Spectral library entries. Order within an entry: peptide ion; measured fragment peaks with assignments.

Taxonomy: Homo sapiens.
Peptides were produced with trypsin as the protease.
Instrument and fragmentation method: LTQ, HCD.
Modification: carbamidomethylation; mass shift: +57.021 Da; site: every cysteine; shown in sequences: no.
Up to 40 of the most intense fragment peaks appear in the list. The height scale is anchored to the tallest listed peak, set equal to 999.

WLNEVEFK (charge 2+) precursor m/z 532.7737
1. (110.071 177)
2. (120.081 264) immonium F
3. (129.102 292) y1-H2O
4. (130.065 194)
5. (130.086 100) y1-NH3
6. (132.081 163)
7. (136.076 106)
8. (147.113 257) y1
9. (159.092 999) immonium W
10. (169.134 69)
11. (170.060 573)
12. (175.120 132)
13. (187.087 171)
14. (200.143 212)
15. (227.154 88)
16. (228.135 92) int(LN)
17. (229.118 112) int(EV)
18. (244.093 261) int(NE)
19. (255.149 420)
20. (258.144 81)
21. (272.176 563) a2
22. (283.143 90)
23. (294.181 395) y2
24. (343.162 204) int(NEV)
25. (357.178 190) int(LNE)
26. (405.213 237) y3-H2O
27. (423.225 200) y3
28. (429.245 79)
29. (444.521 116)
30. (444.584 81)
31. (445.120 699)
32. (445.281 367)
33. (445.590 152)
34. (456.244 84) int(LNEV)
35. (472.203 153) int(NEVE)
36. (522.293 132) y4
37. (651.337 95) y5
38. (765.378 317) y6
39. (852.430 81)
40. (878.462 263) y7
Chance of being right: 0.99

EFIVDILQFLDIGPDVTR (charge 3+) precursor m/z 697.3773
1. (120.081 216) immonium F
2. (175.118 50) y1
3. (190.051 28)
4. (193.097 28)
5. (201.123 74) int(VT)
6. (229.118 49) int(DI)
7. (231.112 57)
8. (233.165 45) int(FI-CO)
9. (242.150 61) int(LQ)
10. (249.124 130) a2
11. (261.159 32) int(FI)
12. (277.118 127) b2
13. (294.161 49) y5++
14. (328.184 95) int(IVD)
15. (372.194 55) b3-H2O
16. (375.237 88) y3
17. (376.187 28) int(FLD)
18. (390.202 76) b3
19. (429.089 67)
20. (441.270 32) int(IVDI)
21. (445.120 999)
22. (471.262 47) b4-H2O
23. (490.269 43) y4
24. (515.387 35)
25. (586.286 65) b5-H2O
26. (587.312 129) y5
27. (604.296 81) b5
28. (627.319 32)
29. (637.385 520)
30. (644.335 317) y6
31. (717.375 63) b6
32. (757.419 161) y7
33. (758.438 44)
34. (872.447 234) y8
35. (985.526 105) y9
36. (986.542 55)
37. (1087.625 28)
38. (1132.602 89) y10
39. (1133.643 35)
40. (1260.697 37)
Chance of being right: 0.99